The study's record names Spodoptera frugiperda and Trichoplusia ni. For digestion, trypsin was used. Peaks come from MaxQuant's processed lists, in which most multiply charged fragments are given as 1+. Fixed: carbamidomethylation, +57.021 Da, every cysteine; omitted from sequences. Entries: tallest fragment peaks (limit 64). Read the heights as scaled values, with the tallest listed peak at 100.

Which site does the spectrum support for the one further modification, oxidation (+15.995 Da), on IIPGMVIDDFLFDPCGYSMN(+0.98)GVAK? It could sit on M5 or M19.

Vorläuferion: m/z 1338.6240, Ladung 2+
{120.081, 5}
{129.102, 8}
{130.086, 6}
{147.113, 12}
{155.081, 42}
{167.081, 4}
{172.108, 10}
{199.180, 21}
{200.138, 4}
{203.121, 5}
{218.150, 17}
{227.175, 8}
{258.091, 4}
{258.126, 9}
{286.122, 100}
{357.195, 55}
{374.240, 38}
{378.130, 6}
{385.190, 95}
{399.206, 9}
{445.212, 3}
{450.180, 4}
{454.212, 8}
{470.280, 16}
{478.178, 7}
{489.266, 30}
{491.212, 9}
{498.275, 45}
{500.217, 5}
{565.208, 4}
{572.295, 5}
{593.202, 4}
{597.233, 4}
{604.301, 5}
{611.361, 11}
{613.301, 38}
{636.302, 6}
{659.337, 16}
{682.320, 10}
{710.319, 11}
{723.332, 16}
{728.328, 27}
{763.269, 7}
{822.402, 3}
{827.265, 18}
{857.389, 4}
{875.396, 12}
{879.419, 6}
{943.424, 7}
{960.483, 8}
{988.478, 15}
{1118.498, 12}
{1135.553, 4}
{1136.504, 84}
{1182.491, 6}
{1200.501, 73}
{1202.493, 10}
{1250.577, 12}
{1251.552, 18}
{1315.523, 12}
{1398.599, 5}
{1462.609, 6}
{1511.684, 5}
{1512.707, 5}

Modification site M19, peptide IIPGMVIDDFLFDPCGYSM(+15.99)N(+0.98)GVAK. Ion(s) y7 at 723.332, y11 at 1200.501 and y12 at 1315.523: match for M19, no match for M5.

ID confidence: very strong
Fragment assignments: y1 147.113 | y2 218.150 | y4 374.240 | y5 489.266 | y6 636.302 | y7 723.332 | y9 943.424 | y11 1200.501 | y12 1315.523 | y13 1462.609 | b2 227.175 | b6 611.361 | y1-18 129.102 | y1-17 130.086 | y2-18 200.138 | y7-64 659.337 | y8-64 822.402 | y9-64 879.419 | y11-64 1136.504 | y11-18 1182.491 | y13-64 1398.599 | y14-64 1511.684 | a2 199.180 | internal PGM 286.122 | internal DDF 378.130 | internal PGMV 385.190 | internal IPGM 399.206 | internal PCGY 478.178 | internal IDDF 491.212 | internal PGMVI 498.275 | internal PCGYS 565.208 | internal PGMVID 613.301 | imm F 120.081